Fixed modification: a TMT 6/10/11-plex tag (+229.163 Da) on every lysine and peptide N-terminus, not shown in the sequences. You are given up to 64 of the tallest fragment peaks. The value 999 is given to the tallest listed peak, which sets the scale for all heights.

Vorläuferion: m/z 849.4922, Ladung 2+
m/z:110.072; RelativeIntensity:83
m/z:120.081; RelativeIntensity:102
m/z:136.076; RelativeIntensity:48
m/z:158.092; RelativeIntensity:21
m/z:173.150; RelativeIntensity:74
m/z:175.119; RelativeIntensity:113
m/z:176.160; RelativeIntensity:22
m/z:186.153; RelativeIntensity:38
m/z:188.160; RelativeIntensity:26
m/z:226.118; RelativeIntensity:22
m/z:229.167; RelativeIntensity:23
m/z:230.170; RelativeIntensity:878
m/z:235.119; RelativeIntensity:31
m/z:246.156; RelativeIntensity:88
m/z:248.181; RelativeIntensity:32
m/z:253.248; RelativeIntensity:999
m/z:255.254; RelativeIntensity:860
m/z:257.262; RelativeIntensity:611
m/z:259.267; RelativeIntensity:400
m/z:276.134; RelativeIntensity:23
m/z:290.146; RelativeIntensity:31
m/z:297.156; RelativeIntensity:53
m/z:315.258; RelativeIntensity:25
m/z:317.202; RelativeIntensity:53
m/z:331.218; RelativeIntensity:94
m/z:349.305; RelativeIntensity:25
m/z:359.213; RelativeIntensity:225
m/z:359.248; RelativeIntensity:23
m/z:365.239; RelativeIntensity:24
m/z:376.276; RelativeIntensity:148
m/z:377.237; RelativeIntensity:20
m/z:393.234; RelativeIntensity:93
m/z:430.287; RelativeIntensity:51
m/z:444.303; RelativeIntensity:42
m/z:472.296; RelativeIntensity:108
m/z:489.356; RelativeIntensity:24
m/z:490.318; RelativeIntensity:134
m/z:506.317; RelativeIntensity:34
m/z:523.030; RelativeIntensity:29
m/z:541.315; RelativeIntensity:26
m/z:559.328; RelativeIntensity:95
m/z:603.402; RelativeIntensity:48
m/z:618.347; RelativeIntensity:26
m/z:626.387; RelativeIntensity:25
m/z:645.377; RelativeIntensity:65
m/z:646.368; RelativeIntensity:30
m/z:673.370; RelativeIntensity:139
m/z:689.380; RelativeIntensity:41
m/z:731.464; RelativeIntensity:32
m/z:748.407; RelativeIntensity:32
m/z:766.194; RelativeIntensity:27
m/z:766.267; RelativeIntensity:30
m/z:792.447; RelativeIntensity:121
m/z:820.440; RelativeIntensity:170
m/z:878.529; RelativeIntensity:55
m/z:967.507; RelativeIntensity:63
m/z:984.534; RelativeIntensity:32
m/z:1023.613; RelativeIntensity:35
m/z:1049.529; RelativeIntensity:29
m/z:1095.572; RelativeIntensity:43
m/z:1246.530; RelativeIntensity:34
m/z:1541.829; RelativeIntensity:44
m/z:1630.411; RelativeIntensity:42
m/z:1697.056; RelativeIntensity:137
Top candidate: ELSNFFQINK (prob. 90%)
Precursor error: +8.5 ppm
Intensity explained: 36%
Bond coverage: 9 of 9
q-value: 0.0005
Taxon: Pisum sativum
Precursor neutral mass: 1696.970 Da
Residues the ladder does not order: none
Annotated peaks:
m/z:110.072; RelativeIntensity:83; id:?
m/z:120.081; RelativeIntensity:102; id:imm(F)
m/z:136.076; RelativeIntensity:48; id:?
m/z:158.092; RelativeIntensity:21; id:?
m/z:173.150; RelativeIntensity:74; id:?
m/z:175.119; RelativeIntensity:113; id:?
m/z:176.160; RelativeIntensity:22; id:?
m/z:186.153; RelativeIntensity:38; id:?
m/z:188.160; RelativeIntensity:26; id:?
m/z:226.118; RelativeIntensity:22; id:?
m/z:229.167; RelativeIntensity:23; id:?
m/z:230.170; RelativeIntensity:878; id:whole tag
m/z:235.119; RelativeIntensity:31; id:?
m/z:246.156; RelativeIntensity:88; id:?
m/z:248.181; RelativeIntensity:32; id:?
m/z:253.248; RelativeIntensity:999; id:?
m/z:255.254; RelativeIntensity:860; id:?
m/z:257.262; RelativeIntensity:611; id:?
m/z:259.267; RelativeIntensity:400; id:?
m/z:276.134; RelativeIntensity:23; id:?
m/z:290.146; RelativeIntensity:31; id:?
m/z:297.156; RelativeIntensity:53; id:?
m/z:315.258; RelativeIntensity:25; id:?
m/z:317.202; RelativeIntensity:53; id:?
m/z:331.218; RelativeIntensity:94; id:a1
m/z:349.305; RelativeIntensity:25; id:?
m/z:359.213; RelativeIntensity:225; id:b1
m/z:359.248; RelativeIntensity:23; id:y1-NH3
m/z:365.239; RelativeIntensity:24; id:?
m/z:376.276; RelativeIntensity:148; id:y1
m/z:377.237; RelativeIntensity:20; id:?
m/z:393.234; RelativeIntensity:93; id:?
m/z:430.287; RelativeIntensity:51; id:?
m/z:444.303; RelativeIntensity:42; id:a2
m/z:472.296; RelativeIntensity:108; id:b2
m/z:489.356; RelativeIntensity:24; id:?
m/z:490.318; RelativeIntensity:134; id:y2
m/z:506.317; RelativeIntensity:34; id:?
m/z:523.030; RelativeIntensity:29; id:?
m/z:541.315; RelativeIntensity:26; id:b3-H2O
m/z:559.328; RelativeIntensity:95; id:b3
m/z:603.402; RelativeIntensity:48; id:y3
m/z:618.347; RelativeIntensity:26; id:?
m/z:626.387; RelativeIntensity:25; id:?
m/z:645.377; RelativeIntensity:65; id:a4
m/z:646.368; RelativeIntensity:30; id:?
m/z:673.370; RelativeIntensity:139; id:b4
m/z:689.380; RelativeIntensity:41; id:?
m/z:731.464; RelativeIntensity:32; id:y4
m/z:748.407; RelativeIntensity:32; id:?
m/z:766.194; RelativeIntensity:27; id:?
m/z:766.267; RelativeIntensity:30; id:?
m/z:792.447; RelativeIntensity:121; id:a5
m/z:820.440; RelativeIntensity:170; id:b5
m/z:878.529; RelativeIntensity:55; id:y5
m/z:967.507; RelativeIntensity:63; id:b6
m/z:984.534; RelativeIntensity:32; id:?
m/z:1023.613; RelativeIntensity:35; id:?
m/z:1049.529; RelativeIntensity:29; id:?
m/z:1095.572; RelativeIntensity:43; id:b7
m/z:1246.530; RelativeIntensity:34; id:?
m/z:1541.829; RelativeIntensity:44; id:?
m/z:1630.411; RelativeIntensity:42; id:?
m/z:1697.056; RelativeIntensity:137; id:?

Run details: Species: Lathyrus oleraceus subsp. oleraceus. Sample conditions: material: seed protein isolate. Protein digestion was performed with trypsin. Spectrometer: Q Exactive.